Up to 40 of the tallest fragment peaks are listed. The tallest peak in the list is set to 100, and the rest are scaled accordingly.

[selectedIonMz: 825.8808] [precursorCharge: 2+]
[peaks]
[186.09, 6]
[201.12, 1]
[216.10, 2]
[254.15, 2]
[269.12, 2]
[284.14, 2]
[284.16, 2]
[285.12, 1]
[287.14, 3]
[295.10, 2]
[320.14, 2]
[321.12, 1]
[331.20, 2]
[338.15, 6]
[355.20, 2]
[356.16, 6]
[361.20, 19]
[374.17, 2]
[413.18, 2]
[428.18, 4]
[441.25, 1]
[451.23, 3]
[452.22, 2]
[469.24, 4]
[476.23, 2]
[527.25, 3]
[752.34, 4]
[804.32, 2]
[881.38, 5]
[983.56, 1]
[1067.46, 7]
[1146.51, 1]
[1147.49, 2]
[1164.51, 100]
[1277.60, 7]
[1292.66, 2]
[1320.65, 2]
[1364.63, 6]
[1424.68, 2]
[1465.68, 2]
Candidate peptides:
* ANTSLPWEFEDWR, probability 99%
PTMs: none | Formula: C76H103N19O23 | Explained intensity: 83% | Protein's organism: Saccharomyces cerevisiae | Measured neutral mass: 1649.747 Da | Stretches of unproven order: A1-N2, F9-E10, W12-R13
Marked peaks: 1164.51 y8; 361.20 y2; 1277.60 y9; 1067.46 y7; 1364.63 y10; 356.16 b4-H2O; 186.09 b2; 881.38 y6; 752.34 y5; 469.24 b5-H2O; 287.14 b3; 284.14 int PW; 216.10 int NT; 269.12 b3-H2O; 413.18 int PWE; 374.17 b4; 1465.68 y11; 1147.49 y8-NH3; 804.32 int PWEFED; 476.23 y3; 1146.51 y8-H2O; 201.12 int SL

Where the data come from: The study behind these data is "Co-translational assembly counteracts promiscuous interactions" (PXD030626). organism=Saccharomyces cerevisiae. Digestion was done with trypsin. The peptides were measured on Orbitrap Fusion Lumos. Fragment peaks have been charge-reduced to 1+ wherever their charge could be determined.